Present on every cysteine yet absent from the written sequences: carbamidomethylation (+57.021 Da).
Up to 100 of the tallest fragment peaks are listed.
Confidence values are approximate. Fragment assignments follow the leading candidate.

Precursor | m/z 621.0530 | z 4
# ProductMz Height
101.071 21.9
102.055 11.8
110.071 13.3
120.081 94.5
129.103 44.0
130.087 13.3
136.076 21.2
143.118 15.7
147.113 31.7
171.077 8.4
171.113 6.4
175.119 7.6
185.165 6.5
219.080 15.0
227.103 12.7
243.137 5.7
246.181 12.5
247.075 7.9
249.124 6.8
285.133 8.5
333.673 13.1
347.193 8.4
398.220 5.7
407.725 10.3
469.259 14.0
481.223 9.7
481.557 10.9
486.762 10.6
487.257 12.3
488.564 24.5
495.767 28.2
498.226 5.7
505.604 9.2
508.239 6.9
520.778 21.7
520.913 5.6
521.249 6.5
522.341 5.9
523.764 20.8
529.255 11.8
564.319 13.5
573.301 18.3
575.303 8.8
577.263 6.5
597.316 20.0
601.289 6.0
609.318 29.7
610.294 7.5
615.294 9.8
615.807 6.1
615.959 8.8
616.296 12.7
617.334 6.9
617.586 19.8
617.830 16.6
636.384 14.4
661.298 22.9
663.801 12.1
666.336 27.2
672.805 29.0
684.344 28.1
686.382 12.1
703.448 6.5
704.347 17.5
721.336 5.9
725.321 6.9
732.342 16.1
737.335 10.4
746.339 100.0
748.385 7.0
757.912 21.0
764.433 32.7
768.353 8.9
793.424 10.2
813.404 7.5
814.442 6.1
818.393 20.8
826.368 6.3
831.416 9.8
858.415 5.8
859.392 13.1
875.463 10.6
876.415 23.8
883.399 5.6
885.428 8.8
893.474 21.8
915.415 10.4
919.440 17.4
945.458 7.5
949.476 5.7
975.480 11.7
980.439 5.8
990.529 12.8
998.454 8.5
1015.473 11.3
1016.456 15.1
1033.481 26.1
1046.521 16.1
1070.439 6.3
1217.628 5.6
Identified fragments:
  147.11 y1
  246.18 y2
  764.43 y6
  893.47 y7
  990.53 y8
  495.77 y8^2
  247.08 b2
  768.35 b6
  915.42 b7
  615.29 b10^2
  672.81 b11^2
  746.34 b12^2
  859.39 b14^2
  980.44 b16^2
  129.10 y1-H2O
  130.09 y1-NH3
  875.46 y7-H2O
  486.76 y8-H2O^2
  487.26 y8-NH3^2
  663.80 b11-H2O^2
  737.34 b12-H2O^2
  219.08 a2
  101.07 immonium Q
  102.06 immonium E
  110.07 immonium H
  120.08 immonium F
  136.08 immonium Y
Possible sequences: {"DMLDRHFKGEDFPEQNYIVK": 0.99}
PTMs: none | Precursor mass error: +1.4 ppm | Backbone bonds with an ion: 11 of 19 | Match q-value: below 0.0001 | Neutral mass: 2480.183 Da | Stretches of unproven order: D1-M2, L3-H6, K8-E10, Q15-N16, Y17-I18
Another precursor seems to contribute: HFLAQSFNTNEDIAEK, charge 3, m/z 621.97; its peaks: b2 285.13, y3 347.19, b3 398.22, b4 469.26, y5 575.30, b5 597.32, b6 684.34, y6 704.35, y7 818.39, b7 831.42, y8 919.44, b8 945.46, y9 1033.48

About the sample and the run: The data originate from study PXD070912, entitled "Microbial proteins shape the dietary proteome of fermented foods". Sample details: material: tempeh; extract: SDS lysate, S-Trap tryptic peptides. The enzyme used for digestion was trypsin. How were the spectra acquired? On Orbitrap Exploris 480, using HCD.